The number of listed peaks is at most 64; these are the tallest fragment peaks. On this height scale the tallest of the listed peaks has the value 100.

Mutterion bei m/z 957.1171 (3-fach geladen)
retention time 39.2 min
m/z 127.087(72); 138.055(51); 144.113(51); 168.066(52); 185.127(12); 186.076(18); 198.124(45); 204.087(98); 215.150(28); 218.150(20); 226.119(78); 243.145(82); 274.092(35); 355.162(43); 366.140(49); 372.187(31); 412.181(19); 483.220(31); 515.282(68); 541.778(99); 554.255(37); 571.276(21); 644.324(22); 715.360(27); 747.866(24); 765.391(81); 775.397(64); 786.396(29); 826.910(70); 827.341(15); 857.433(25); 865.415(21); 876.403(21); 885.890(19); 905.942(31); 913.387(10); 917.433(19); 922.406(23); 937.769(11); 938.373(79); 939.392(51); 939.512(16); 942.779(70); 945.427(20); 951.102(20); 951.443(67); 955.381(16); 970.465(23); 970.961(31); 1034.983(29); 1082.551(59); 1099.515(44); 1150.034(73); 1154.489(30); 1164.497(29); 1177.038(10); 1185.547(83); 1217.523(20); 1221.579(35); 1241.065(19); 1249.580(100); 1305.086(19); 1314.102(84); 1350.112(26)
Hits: {"(carb)-KAEGAATEEEGTPKESEPQAAAEPAEAK": "85%", "K(carb)AEGAATEEEGTPKESEPQAAAEPAEAK": "10%"}
These differ only in where the modification sits.
Elemental formula: C118H189N33O50 | Theoretical neutral mass: 2868.3261 Da | Mass error: +1.2 ppm | Source protein: Brain acid soluble protein 1 (BASP1, P80723) | Order taken from the database: K1-A2, G4-A5, G11-T12, P13-E17, P18-Q19, P24-E26, A27-K28
Labelled peaks (top candidate):
1249.580,y25++
541.778,y11++
1314.102,y26++
1185.547,y23++
243.145,b2
226.119,b2-NH3
1150.034,y22++
826.910,y16++
515.282,y5
951.443,prec-NH3+++
1082.551,y11
144.113,a1
1099.515,y21++
355.162,b3-NH3
554.255,b6-NH3
905.942,y18++
970.961,y19++ isotope
483.220,b5-NH3
372.187,b3
786.396,y8
1034.983,y20++
215.150,a2
715.360,y7
857.433,y9
970.465,y19++
644.324,y6
876.403,y26+++
571.276,b6
218.150,y2
1217.523,b12
951.102,prec-H2O+++
412.181,b4-NH3
1305.086,y26-H2O++
1241.065,y25-NH3++
885.890,b17-NH3++
1177.038,y23-NH3++
913.387,b9-NH3

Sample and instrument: Sample source (organism): Homo sapiens. Protease: trypsin. MS/MS fragmentation: HCD.